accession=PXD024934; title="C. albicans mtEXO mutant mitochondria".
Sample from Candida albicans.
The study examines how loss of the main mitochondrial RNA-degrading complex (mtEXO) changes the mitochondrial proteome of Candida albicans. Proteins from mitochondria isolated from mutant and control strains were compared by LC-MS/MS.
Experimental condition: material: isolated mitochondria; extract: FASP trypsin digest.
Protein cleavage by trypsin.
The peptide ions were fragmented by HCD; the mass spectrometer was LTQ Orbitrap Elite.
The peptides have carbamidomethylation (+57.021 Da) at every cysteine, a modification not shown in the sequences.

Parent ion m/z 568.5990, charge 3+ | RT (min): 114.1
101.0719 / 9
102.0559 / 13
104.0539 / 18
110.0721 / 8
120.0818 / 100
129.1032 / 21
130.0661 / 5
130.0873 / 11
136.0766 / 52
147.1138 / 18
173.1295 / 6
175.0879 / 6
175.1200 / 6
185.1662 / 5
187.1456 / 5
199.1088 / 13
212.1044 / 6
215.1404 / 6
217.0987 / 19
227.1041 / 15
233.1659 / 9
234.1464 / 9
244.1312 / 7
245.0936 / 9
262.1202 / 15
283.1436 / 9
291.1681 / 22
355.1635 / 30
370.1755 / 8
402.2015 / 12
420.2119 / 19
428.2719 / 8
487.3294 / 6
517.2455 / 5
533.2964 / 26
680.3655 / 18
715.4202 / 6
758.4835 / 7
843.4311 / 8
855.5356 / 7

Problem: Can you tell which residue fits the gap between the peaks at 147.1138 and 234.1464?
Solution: They sit 87.0326 apart, and that matches serine (S) (residue mass 87.0320).

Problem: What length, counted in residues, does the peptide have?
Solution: Residues: 14.

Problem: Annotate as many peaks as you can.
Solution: [(147.1138, "y1"), (234.1464, "y2"), (291.1681, "y3"), (420.2119, "y4"), (533.2964, "y5"), (680.3655, "y6"), (843.4311, "y7"), (262.1202, "b2"), (129.1032, "y1-18"), (130.0873, "y1-17"), (402.2015, "y4-18"), (245.0936, "b2-17"), (199.1088, "internal PE-28"), (212.1044, "internal NP"), (227.1041, "internal PE"), (355.1635, "internal PEQ"), (101.0719, "imm(Q)"), (102.0559, "imm(E)"), (104.0539, "imm(M)"), (120.0818, "imm(F)"), (136.0766, "imm(Y)")]

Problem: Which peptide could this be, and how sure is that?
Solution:
#1 FNPEQMNYFLEGSK [0.99]

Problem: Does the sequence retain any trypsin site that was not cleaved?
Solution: None present.